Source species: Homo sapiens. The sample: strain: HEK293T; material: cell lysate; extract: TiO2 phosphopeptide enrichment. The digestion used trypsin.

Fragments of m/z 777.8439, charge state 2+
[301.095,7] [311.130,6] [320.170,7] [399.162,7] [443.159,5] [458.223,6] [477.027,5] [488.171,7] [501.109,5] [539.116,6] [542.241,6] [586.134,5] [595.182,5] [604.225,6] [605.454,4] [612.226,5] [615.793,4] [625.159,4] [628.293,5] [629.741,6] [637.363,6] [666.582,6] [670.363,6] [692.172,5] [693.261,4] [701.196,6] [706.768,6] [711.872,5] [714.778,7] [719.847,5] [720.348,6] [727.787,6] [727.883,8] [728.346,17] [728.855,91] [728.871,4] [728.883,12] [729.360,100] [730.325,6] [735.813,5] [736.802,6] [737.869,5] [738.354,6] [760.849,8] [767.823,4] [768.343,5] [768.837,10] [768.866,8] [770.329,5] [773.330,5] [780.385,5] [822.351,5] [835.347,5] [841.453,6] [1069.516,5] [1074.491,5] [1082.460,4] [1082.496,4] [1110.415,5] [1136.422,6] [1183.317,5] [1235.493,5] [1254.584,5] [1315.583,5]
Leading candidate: RYS[+79.9663]GNMEYVISR
Reliability: 85%
Precursor mass error: +2.2 ppm
Backbone bonds with an ion: 2 of 11
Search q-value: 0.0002
Species: Homo sapiens
Measured neutral mass: 1553.673 Da
Order not fixed by the main ion series: R1-Y2, S3-E7, Y8-R12
What each peak is: 320.17 b2, 637.36 y5, 728.86 p-H3PO4²⁺, 729.36 p-H3PO4²⁺+i, 768.84 p-H2O²⁺, 1082.46 b9-H3PO4, 1235.49 y10